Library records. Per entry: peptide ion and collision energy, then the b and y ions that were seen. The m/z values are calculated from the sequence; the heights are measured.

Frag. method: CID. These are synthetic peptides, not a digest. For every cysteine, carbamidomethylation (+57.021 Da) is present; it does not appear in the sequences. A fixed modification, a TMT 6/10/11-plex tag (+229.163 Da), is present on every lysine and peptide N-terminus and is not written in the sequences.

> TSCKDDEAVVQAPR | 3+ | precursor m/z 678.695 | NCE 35
272.172 5 y2
331.218 5 b1
343.209 3 y3
418.250 1 b2
468.273 5 b4(2+)
471.267 3 y4
492.759 2 y9(2+)
525.786 64 b5(2+)
550.273 2 y10(2+)
570.336 8 y5
578.281 2 b3
583.300 100 b6(2+)
647.821 26 b7(2+)
683.340 12 b8(2+)
728.901 3 y11(2+)
732.874 29 b9(2+)
740.441 13 y7
782.408 20 b10(2+)
808.917 4 y12(2+)
846.437 25 b11(2+)
852.433 18 y13(2+)
869.484 56 y8
881.956 19 b12(2+)
930.482 14 b13(2+)
984.511 32 y9
1099.538 3 y10
1464.740 1 b9

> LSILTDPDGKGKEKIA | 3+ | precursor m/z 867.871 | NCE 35
343.254 4 b1
430.286 6 b2
543.370 7 b3
560.397 4 y3
656.454 12 b4
689.440 2 y4
730.992 2 y7(2+)
749.948 2 b10(2+)
757.502 5 b5
759.503 100 y8(2+)
778.458 2 b11(2+)
817.016 4 y9(2+)
872.529 47 b6
923.056 2 y11(2+)
957.087 1 b12(2+)
973.580 5 y12(2+)
1021.609 3 b13(2+)
1030.122 6 y13(2+)
1046.697 1 y5
1084.609 22 b8
1086.664 5 y14(2+)
1103.719 3 y6
1130.180 10 y15(2+)

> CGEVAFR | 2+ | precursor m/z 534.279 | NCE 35
175.119 22 y1
322.187 4 y2
390.201 17 b1
393.224 6 y3
447.222 6 b2
492.293 57 y4
576.265 64 b3
621.336 6 y5
675.333 51 b4
678.357 31 y6
746.370 100 b5
893.439 47 b6

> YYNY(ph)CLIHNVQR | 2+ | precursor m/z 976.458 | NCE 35
303.178 1 y2
393.234 10 b1
402.246 2 y3
516.289 13 y4
556.297 7 b2
641.792 5 y9(2+)
653.348 38 y5
670.340 10 b3
718.817 6 b8(2+)
766.432 9 y6
775.839 2 b9(2+)
780.345 4 y11(2+)
825.373 5 b10(2+)
879.516 13 y7
889.402 9 b11(2+)
913.369 100 b4
1039.547 9 y8
1073.400 8 b5
1186.484 16 b6
1282.576 7 y9
1299.568 28 b7
1396.619 12 y10
1436.627 8 b8
1550.670 6 b9
1559.682 10 y11
1649.739 4 b10
1777.797 5 b11

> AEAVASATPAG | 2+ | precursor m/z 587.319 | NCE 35
244.129 45 y3
301.207 8 b1
345.177 9 y4
416.214 1 y5
501.287 3 b3
503.246 2 y6
574.283 2 y7
600.355 4 b4
671.393 6 b5
744.389 2 y9
758.425 3 b6
829.462 15 b7
873.431 14 y10
930.509 100 b8

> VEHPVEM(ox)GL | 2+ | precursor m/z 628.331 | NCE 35
329.239 2 b1
336.159 9 y3
346.700 2 b4(2+)
396.234 13 b5(2+)
458.281 11 b2
460.756 50 b6(2+)
465.201 9 y4
534.273 100 b7(2+)
562.784 66 b8(2+)
564.270 2 y5
595.340 94 b3
661.323 55 y6
692.393 3 b4
791.461 62 b5
798.381 3 y7
920.504 26 b6

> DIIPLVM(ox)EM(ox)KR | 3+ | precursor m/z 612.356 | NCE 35
340.210 20 y3(2+)
345.197 40 b1
458.281 20 b2
571.365 60 b3
632.851 20 y8(2+)
745.935 40 y10(2+)
781.502 40 b5
808.455 100 y4
830.975 20 b10(2+)

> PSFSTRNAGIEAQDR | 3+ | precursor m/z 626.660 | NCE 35
414.255 3 b2
453.256 11 b6(2+)
487.239 2 y9(2+)
489.242 20 y4
510.277 8 b7(2+)
545.796 5 b8(2+)
561.323 6 b3
565.289 4 y10(2+)
574.307 8 b9(2+)
615.813 4 y11(2+)
618.284 8 y5
630.849 3 b10(2+)
648.355 4 b4
659.329 2 y12(2+)
695.370 22 b11(2+)
730.888 7 b12(2+)
731.368 10 y6
732.863 4 y13(2+)
749.403 3 b5
776.379 5 y14(2+)
788.390 10 y7
794.918 13 b13(2+)
852.431 100 b14(2+)
859.427 7 y8
973.470 6 y9

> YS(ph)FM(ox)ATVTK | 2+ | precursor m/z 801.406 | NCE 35
376.276 49 y1
393.234 43 b1
477.323 72 y2
521.794 1 y7(2+)
560.232 37 b2
576.392 56 y3
677.440 65 y4
707.300 74 b3
748.477 62 y5
854.336 29 b4
895.512 33 y6
925.373 27 b5
1026.421 6 b6
1042.580 100 y7
1125.489 9 b7
1209.579 25 y8
1226.537 2 b8

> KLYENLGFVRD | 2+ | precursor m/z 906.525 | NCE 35
536.283 2 y4
553.834 11 b5(2+)
587.428 24 b1
593.304 7 y5
610.376 7 b6(2+)
613.314 5 y10(2+)
638.887 33 b7(2+)
700.512 15 b2
706.388 5 y6
712.421 27 b8(2+)
761.955 20 b9(2+)
820.431 33 y7
840.006 100 b10(2+)
863.576 11 b3
949.474 5 y8
992.618 24 b4
1106.661 11 b5
1112.537 15 y9
1219.745 9 b6
1225.621 22 y10
1276.767 7 b7
1423.835 5 b8
1522.903 7 b9

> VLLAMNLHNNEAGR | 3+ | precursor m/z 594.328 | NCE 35
175.119 1 y1
232.140 2 y2
303.178 22 y3
329.239 4 b1
330.657 1 y6(2+)
399.186 56 y7(2+)
432.220 7 y4
442.323 8 b2
455.728 16 y8(2+)
512.750 11 y9(2+)
546.263 28 y5
555.407 20 b3
561.339 34 b8(2+)
578.270 8 y10(2+)
613.788 2 y11(2+)
618.360 25 b9(2+)
626.444 55 b4
660.306 100 y6
670.330 4 y12(2+)
675.382 12 b10(2+)
726.872 10 y13(2+)
739.903 46 b11(2+)
757.484 27 b5
775.422 13 b12(2+)
797.365 68 y7
803.932 16 b13(2+)
871.527 59 b6
910.449 9 y8
984.611 45 b7
1024.492 7 y9

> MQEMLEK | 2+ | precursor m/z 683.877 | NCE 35
361.211 28 b1
376.276 55 y1
489.269 27 b2
505.318 36 y2
618.312 100 b3
749.352 92 b4
862.436 38 b5
878.485 35 y5
991.479 57 b6
1006.544 43 y6

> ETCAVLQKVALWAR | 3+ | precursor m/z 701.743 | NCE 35
246.156 2 y2
359.213 12 b1
432.235 12 y3
460.260 8 b2
536.845 10 y7(2+)
545.319 12 y4
600.874 25 y8(2+)
616.357 25 y5
620.291 20 b3
657.416 35 y9(2+)
691.328 25 b4
694.902 15 b8(2+)
715.425 18 y6
742.469 8 y11(2+)
744.436 32 b9(2+)
779.955 48 b10(2+)
790.397 32 b5
822.484 25 y12(2+)
836.497 100 b11(2+)
873.008 65 y13(2+)
903.481 15 b6
929.537 43 b12(2+)
965.055 73 b13(2+)
1031.539 10 b7
1072.683 8 y7
1200.741 8 y8
1313.826 8 y9